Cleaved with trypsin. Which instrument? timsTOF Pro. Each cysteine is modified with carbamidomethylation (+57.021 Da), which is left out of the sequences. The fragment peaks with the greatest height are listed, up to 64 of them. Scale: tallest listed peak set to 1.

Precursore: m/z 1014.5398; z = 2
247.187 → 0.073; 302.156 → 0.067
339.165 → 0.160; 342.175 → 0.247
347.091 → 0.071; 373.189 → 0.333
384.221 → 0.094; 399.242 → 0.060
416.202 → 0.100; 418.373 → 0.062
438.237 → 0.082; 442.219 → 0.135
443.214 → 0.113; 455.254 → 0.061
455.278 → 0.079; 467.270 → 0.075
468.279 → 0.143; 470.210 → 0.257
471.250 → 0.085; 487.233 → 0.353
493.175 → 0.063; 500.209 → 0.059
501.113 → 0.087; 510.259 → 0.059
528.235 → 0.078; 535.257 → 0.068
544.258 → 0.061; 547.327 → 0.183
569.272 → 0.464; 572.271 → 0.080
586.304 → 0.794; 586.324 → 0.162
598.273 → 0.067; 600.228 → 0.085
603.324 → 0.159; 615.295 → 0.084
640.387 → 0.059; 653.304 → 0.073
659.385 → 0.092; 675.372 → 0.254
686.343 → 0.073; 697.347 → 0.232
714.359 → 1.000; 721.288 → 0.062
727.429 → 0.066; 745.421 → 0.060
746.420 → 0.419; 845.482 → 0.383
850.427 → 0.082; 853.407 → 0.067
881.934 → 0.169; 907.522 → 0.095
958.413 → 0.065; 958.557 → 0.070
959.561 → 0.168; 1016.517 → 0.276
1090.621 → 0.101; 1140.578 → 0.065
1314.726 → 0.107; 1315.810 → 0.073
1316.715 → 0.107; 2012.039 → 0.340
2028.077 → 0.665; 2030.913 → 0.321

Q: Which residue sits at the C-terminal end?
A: R = arginine.

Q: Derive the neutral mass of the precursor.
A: The expression (m/z − 1.00728) × 2 evaluates to 2027.065 Da.

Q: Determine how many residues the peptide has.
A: It contains 20 residues.

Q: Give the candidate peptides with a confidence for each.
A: VAMANVQPQMLVAGATSIAR
P(correct): 99%

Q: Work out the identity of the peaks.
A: b3 302.156 | NVQ internal 342.175 | b4 373.189 | b5-NH3 470.210 | b5 487.233 | y5 547.327 | b6-NH3 569.272 | b6 586.304 | y7 675.372 | b7-NH3 697.347 | b7 714.359 | y8 746.420 | y9 845.482 | y10 958.557 | y13 1314.726 | prec 2028.077

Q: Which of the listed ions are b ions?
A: b3, b4, b5, b6 and b7.

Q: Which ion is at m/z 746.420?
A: m/z 746.420: y8, the last 8 residues (AGATSIAR), charge 1+.

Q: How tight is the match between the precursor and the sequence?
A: m/z (calc) = 1014.5401; error = -0.3 ppm.

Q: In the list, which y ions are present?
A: y5, y7, y8, y9, y10 and y13.